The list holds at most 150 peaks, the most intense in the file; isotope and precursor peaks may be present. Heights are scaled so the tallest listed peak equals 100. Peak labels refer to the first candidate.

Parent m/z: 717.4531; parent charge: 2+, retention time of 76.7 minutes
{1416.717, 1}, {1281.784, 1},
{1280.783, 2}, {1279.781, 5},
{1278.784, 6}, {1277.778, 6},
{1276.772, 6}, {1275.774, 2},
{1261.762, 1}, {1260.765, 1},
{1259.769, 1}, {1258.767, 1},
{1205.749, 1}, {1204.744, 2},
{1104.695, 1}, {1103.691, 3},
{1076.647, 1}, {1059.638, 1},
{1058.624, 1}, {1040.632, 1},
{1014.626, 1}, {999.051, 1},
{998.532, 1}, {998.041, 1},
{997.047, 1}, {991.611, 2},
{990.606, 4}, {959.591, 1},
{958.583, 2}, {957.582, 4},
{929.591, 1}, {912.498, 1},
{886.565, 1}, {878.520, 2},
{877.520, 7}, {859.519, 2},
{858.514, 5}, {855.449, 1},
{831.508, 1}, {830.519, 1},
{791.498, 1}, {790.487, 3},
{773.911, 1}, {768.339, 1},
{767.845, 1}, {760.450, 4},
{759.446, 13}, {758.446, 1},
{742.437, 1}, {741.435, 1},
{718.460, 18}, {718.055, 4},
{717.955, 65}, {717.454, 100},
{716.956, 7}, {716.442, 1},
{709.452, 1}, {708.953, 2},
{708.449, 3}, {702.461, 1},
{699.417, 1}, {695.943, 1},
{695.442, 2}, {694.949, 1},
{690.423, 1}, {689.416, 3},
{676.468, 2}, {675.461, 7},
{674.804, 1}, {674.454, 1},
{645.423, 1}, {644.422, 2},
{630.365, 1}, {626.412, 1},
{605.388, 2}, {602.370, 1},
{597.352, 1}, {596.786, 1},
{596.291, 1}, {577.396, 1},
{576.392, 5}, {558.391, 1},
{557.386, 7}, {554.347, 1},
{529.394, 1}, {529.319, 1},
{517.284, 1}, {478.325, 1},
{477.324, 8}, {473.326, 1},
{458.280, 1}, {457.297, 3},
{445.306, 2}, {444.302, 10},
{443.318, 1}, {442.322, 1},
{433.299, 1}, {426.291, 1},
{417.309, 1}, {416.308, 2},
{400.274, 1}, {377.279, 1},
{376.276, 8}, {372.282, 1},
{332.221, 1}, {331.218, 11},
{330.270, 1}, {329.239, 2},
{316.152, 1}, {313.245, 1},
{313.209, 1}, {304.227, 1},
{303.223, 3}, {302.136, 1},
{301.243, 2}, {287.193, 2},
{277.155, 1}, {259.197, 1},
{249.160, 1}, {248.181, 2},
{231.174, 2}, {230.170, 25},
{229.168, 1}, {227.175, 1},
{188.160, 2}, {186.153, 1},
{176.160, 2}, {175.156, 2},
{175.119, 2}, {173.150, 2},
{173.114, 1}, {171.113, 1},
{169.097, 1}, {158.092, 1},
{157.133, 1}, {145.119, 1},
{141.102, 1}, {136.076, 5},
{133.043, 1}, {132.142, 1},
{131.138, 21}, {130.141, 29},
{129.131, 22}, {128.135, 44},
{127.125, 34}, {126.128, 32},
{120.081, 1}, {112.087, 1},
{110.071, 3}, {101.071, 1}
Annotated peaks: 126.128 = reporter, 127.125 = reporter, 128.135 = reporter, 129.131 = reporter, 130.141 = reporter, 131.138 = reporter, 132.142 = reporter 13C, 227.175 = LL internal, 230.170 = cleaved tag, 231.174 = cleaved tag 13C, 302.136 = SDV internal, 303.223 = a1, 304.227 = a1 13C, 316.152 = LSD internal, 331.218 = b1, 332.221 = b1 13C, 376.276 = y1, 377.279 = y1 13C, 416.308 = a2, 417.309 = a2 13C, 426.291 = b2-H2O, 444.302 = b2, 445.306 = b2 13C, 477.324 = y2, 478.325 = y2 13C, 529.394 = a3, 557.386 = b3, 558.391 = b3 13C, 576.392 = y3, 577.396 = y3 13C, 626.412 = b4-H2O, 644.422 = b4, 645.423 = b4 13C, 675.461 = y4, 676.468 = y4 13C, 708.449 = precursor-H2O 2+, 708.953 = precursor-H2O 2+ 13C, 709.452 = precursor-H2O 2+ 13C2, 717.454 = precursor 2+, 717.955 = precursor 2+ 13C, 718.460 = precursor 2+ 13C2, 741.435 = b5-H2O, 742.437 = b5-H2O 13C, 759.446 = b5, 760.450 = b5 13C, 790.487 = y5, 830.519 = a6, 858.514 = b6, 859.519 = b6 13C, 877.520 = y6, 878.520 = y6 13C, 929.591 = a7, 957.582 = b7, 958.583 = b7 13C, 959.591 = b7 13C2, 990.606 = y7, 991.611 = y7 13C, 1058.624 = b8, 1103.691 = y8, 1104.695 = y8 13C
Candidate: (+229.16)-TLLSDVVTK(+229.16)
ID confidence: secure
Formula: C59[13C]8H118N12[15N]2O19
Monoisotopic mass: 1432.8907 Da
Explained intensity: 82%
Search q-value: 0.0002
Precursor neutral mass: 1432.892 Da
Residues whose order the peaks leave open: none

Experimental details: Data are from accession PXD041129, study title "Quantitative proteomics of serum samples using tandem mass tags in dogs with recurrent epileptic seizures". Sample source (organism): Canis lupus. Experimental condition: material: serum. Digestion of the proteins employed trypsin. The instrument was Q Exactive.